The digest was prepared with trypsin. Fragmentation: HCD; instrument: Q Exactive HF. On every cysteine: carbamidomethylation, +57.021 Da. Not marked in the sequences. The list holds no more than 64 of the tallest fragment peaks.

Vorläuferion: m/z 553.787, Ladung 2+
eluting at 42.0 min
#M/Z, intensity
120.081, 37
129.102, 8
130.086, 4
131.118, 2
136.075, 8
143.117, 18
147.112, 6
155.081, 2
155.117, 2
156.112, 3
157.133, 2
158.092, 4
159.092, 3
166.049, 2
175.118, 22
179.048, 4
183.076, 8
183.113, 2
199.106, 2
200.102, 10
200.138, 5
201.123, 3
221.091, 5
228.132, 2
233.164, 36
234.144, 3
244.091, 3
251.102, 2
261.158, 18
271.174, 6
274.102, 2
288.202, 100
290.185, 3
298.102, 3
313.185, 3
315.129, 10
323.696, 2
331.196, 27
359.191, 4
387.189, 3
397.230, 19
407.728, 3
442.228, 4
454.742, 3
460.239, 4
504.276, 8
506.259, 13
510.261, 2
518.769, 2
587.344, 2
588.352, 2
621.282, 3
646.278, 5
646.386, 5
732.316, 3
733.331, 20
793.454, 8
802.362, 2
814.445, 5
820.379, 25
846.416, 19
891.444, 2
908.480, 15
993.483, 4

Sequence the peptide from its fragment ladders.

In neutral form, the 2+ precursor at m/z 553.787 has a mass of 1105.559 Da.

Series: y; read from: C-terminus; start: water plus a proton (19.018):
y1 147.112: +128.094 = K
y2 234.144: +87.032 = S
y3 331.196: +97.052 = P
y4 460.239: +129.043 = E
y? 733.331: +273.092 = a gap that fits S + W (order open)
y? 846.416: +113.085 = L/I
y? 993.483: +147.067 = F
From the final y ion to the full peptide (MH+): 113.08 = L/I

These steps get as far as LFL[273.092 Da]EPSK, leaving the gaps open. I and L are not distinguished.

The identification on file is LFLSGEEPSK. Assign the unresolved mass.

273.092 Da is SGE, whose residues add up to 273.096.
The whole peptide comes to 1105.566 Da, against 1105.559 measured.

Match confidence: 99%
Labelled peaks: 120.081 [immonium F]; 129.102 [y1-H2O]; 130.086 [y1-NH3]; 147.112 [y1]; 233.164 [a2]; 234.144 [y2]; 261.158 [b2]; 274.102 [int. SGE]; 313.185 [y3-H2O]; 331.196 [y3]; 442.228 [y4-H2O]; 460.239 [y4]; 733.331 [y7]; 846.416 [y8]; 993.483 [y9]